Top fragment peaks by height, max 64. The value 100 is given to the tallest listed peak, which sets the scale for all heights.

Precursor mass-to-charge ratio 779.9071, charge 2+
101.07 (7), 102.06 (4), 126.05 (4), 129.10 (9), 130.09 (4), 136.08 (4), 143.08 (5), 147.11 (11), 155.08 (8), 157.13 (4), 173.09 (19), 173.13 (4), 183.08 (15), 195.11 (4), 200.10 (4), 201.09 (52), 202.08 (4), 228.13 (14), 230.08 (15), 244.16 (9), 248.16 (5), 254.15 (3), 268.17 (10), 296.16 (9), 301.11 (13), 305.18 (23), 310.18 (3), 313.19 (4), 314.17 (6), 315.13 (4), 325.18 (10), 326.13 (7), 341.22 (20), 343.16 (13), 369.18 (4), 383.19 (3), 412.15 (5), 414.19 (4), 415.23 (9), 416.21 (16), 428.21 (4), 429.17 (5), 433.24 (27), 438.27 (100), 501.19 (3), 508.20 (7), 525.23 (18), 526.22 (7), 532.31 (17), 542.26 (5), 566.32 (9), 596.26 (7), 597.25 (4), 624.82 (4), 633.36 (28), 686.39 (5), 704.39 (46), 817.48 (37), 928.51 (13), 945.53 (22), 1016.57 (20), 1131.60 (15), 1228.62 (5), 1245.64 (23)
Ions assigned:
147.11 → y1+ +K
248.16 → y2+ +T
305.18 → y3+ +G
433.24 → y4+ +Q
532.31 → y5+ +V
633.36 → y6+ +T
704.39 → y7+ +A
817.48 → y8+ +L
945.53 → y9+ +Q
1016.57 → y10+ +A
1131.60 → y11+ +D
1245.64 → y12+ +N
201.09 → b2+ +EA
314.17 → b3+ +I
428.21 → b4+ +N
129.10 → y1-H2O+
130.09 → y1-NH3+
415.23 → y4-H2O+
416.21 → y4-NH3+
686.39 → y7-H2O+
928.51 → y9-NH3+
1228.62 → y12-NH3+
183.08 → b2-H2O+
296.16 → b3-H2O+
525.23 → b5-H2O+
596.26 → b6-H2O+
597.25 → b6-NH3+
102.06 → a1+
173.09 → a2+
200.10 → internal AQ
202.08 → internal ND-CO
228.13 → internal IN
230.08 → internal ND
301.11 → internal NDA
313.19 → internal AQL
315.13 → internal DAQ
429.17 → internal NDAQ
101.07 → imm(Q)
Peptide call: EAINDAQLATVQGTK
Certainty: very strong
Monoisotopic mass: 1557.7999 Da | Error: -0.1 ppm | Matched intensity: 68% | Bonds covered: 13 of 14 | Protein match: Transcription elongation factor S-II (TfIIS, P20232) | Residues: 255-269 | Protein's organism: Drosophila melanogaster

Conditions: The sample is from Drosophila melanogaster. The protein sample was treated with trypsin for digestion. Instrument: Q Exactive; fragmentation: HCD.